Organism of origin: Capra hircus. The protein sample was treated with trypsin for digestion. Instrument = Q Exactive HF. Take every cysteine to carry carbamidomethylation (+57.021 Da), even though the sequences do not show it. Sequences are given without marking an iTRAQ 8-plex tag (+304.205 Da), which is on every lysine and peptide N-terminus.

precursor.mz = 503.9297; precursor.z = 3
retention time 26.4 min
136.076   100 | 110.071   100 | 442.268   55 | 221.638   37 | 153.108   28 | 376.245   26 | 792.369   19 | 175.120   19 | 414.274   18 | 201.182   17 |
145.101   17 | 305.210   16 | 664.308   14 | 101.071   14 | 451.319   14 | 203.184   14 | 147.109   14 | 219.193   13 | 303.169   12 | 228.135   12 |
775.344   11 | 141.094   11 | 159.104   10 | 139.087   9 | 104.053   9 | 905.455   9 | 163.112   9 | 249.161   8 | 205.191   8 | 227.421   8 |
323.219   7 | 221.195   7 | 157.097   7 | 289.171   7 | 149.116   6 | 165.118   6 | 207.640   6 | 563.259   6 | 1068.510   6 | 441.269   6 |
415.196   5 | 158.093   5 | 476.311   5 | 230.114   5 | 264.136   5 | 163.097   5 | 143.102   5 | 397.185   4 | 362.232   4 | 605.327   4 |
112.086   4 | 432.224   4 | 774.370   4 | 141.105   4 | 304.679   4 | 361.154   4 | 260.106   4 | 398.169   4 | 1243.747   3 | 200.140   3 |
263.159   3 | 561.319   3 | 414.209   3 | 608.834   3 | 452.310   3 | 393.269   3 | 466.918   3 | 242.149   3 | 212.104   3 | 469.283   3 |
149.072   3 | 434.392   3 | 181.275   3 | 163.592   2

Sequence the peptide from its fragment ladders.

The 3+ precursor ion, m/z 503.9297, has neutral mass 1508.767 Da.

The y series goes from the C-terminus, and its starting value is water plus a proton (19.018):
y1 175.120: +156.102 = R
y3 432.224: +257.104 = maybe A + W, or E + Q; order not shown
y4 563.259: +131.035 = M
y5 664.308: +101.049 = T
y6 792.369: +128.061 = Q
y7 905.455: +113.086 = L/I
y8 1068.510: +163.055 = Y
MH+ minus the last y ion: 441.26 = H with the terminal +304.21

b-ion series, N-terminus onward, starting at 1.007 (a proton):
b1 442.268: +441.261 = H with the terminal +304.21
b2 605.327: +163.059 = Y

Together the steps give HYLQTM[gap 257.104]R, with each open stretch written as its mass. Leu and Ile weigh the same, so both are written L.

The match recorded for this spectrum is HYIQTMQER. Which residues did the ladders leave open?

257.104 = QE (calculated 257.101)
The whole peptide comes to 1508.771 Da, against 1508.767 measured.

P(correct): 0.99
Matched peaks: 136.08 imm(Y) | 110.07 imm(H) | 442.27 b1 | 221.64 b1^2+ | 792.37 y6 | 175.12 y1 | 414.27 a1 | 305.21 intact tag | 664.31 y5 | 101.07 imm(Q) | 303.17 b2^2+ | 775.34 y6-17 | 104.05 imm(M) | 905.46 y7 | 563.26 y4 | 1068.51 y8 | 415.20 y3-17 | 158.09 y1-17 | 230.11 QT internal | 605.33 b2 | 112.09 imm(R-17) | 432.22 y3 | 774.37 y6-18 | 361.15 QTM internal | 260.11 MQ internal | 414.21 y3-18 | 242.15 IQ internal | 212.10 QT-18 internal